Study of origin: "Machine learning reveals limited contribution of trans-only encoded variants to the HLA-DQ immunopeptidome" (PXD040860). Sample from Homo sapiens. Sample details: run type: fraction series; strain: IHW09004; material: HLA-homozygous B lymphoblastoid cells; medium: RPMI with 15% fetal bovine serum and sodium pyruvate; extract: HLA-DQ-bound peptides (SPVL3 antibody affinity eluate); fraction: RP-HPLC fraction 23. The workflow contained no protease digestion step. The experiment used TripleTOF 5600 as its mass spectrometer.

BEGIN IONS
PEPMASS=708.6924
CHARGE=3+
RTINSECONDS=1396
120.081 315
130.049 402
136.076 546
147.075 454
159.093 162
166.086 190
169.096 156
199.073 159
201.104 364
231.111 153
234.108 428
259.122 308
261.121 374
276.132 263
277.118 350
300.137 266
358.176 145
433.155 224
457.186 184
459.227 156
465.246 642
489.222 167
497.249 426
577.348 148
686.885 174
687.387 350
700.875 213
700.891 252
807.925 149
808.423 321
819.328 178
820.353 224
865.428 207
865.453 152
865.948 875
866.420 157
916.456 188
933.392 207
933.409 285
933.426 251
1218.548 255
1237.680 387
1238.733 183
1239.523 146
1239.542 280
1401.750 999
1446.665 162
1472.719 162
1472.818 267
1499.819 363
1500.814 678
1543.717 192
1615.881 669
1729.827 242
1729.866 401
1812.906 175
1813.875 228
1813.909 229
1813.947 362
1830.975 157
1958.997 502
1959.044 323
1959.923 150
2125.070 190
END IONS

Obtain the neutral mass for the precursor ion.
M = (m/z − 1.00728) × 3 = 2123.055 Da.

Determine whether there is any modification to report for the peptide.
No, none to report.

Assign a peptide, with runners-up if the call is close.
PGRGEPRFIAVGYVDDTQF
Estimated confidence: 99%

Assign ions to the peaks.
120.081 [imm(F)], 136.076 [imm(Y)], 166.086 [y(1)], 276.132 [y(2)-H2O], 277.118 [y(2)-NH3], 497.249 [b(5)], 700.875 [b(13)(2+)], 807.925 [b(15)(2+)], 865.428 [b(16)(2+)], 1237.680 [b(12)], 1499.819 [b(14)], 1729.866 [b(16)], 1812.906 [b(17)-H2O], 1813.875 [y(16)], 1813.909 [b(17)-H2O iso1], 1958.997 [b(18)]

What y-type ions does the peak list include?
y1 and y16.

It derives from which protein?
HLA class I histocompatibility antigen, A alpha chain (HLA-A, P04439), residues 39 to 57.